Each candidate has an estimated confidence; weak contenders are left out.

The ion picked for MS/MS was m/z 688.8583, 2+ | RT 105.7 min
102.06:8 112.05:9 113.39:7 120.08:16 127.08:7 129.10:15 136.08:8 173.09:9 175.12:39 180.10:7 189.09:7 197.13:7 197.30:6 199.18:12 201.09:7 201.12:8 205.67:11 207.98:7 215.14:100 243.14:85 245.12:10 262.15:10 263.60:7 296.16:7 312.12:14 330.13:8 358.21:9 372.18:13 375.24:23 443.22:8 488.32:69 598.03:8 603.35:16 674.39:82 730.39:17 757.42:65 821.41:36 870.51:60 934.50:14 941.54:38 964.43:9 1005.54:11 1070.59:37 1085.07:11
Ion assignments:
y1 175.12
y2 262.15
y3 375.24
y4 488.32
y5 603.35
y6 674.39
y7 821.41
y8 934.50
y9 1005.54
b2 243.14
b3 372.18
b4 443.22
y2-NH3 245.12
y3-NH3 358.21
y7-CH4SO 757.42
y8-CH4SO 870.51
y9-CH4SO 941.54
y10-CH4SO 1070.59
a2 215.14
int(EA-CO) 173.09
int(EA) 201.09
int(LS) 201.12
int(EEA-H2O) 312.12
int(EEA) 330.13
E immonium 102.06
Ranked matches:
  LEEALM[+15.9949]ADILSR | 0.99
Modified residues: oxidation on M6; Calculated monoisotopic mass: 1375.7017 Da; Error: +0.2 ppm; Explained intensity: 81%; Bonds covered: 10 of 11; Protein: Methyl-CpG-binding domain protein 2 (MBD2, Q9UBB5); Location: 383-394; Taxon: Homo sapiens; Neutral mass: 1375.702 Da

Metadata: Source species: Homo sapiens. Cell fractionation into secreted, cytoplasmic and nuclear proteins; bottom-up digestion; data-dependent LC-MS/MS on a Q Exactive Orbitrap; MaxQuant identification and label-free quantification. Conditions of this sample: strain: primary human umbilical vein endothelial cells (HUVEC); material: cells; extract: nuclear protein fraction; treatment: untreated control; method: Q Exactive, data-dependent label-free. Protease: trypsin. Note that fragmentation was by HCD.